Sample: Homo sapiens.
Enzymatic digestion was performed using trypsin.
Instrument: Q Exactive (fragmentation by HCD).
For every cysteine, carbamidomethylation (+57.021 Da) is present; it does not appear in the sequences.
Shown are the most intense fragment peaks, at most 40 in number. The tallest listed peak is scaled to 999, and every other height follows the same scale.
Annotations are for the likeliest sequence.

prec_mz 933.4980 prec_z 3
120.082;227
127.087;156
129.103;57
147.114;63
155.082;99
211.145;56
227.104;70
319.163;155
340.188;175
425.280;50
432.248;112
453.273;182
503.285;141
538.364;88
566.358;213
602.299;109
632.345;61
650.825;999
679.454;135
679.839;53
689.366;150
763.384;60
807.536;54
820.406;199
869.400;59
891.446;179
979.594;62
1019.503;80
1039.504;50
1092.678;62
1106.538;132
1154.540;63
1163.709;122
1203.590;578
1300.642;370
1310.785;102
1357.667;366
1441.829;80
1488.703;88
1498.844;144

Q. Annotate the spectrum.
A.
147.114  y1 +K
319.163  y3 +GD
432.248  y4 +L
503.285  y5 +A
689.366  y6 +W
820.406  y7 +M
891.446  y8 +A
1019.503  y9 +Q
1106.538  y10 +S
1203.590  y11 +P
602.299  y11^2
1300.642  y12 +P
650.825  y12^2
1357.667  y13 +G
1488.703  y14 +M
211.145  b2 +LP
340.188  b3 +E
453.273  b4 +L
566.358  b5 +L
807.536  b7 +LK
979.594  b9 +N[Deamidated]G
1092.678  b10 +I
1163.709  b11 +A
1310.785  b12 +F
1441.829  b13 +M
1498.844  b14 +G
129.103  y1-H2O
425.280  a4
538.364  a5
127.087  GP-CO internal
155.082  GP internal
227.104  PE internal
120.082  Imm-F

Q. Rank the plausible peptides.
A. LPELLLKN[Deamidated]GIAFMGPPSQAMWALGDK (0.95)

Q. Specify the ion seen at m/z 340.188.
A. m/z 340.188: b3, the first 3 residues (LPE), charge 1+.

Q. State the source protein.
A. Acetyl-CoA carboxylase 1 (ACACA, Q13085), residues 218 to 243.

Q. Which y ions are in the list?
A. y1, y3, y4, y5, y6, y7, y8, y9, y10, y11, y12, y13 and y14.

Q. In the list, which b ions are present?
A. b2, b3, b4, b5, b7, b9, b10, b11, b12, b13 and b14.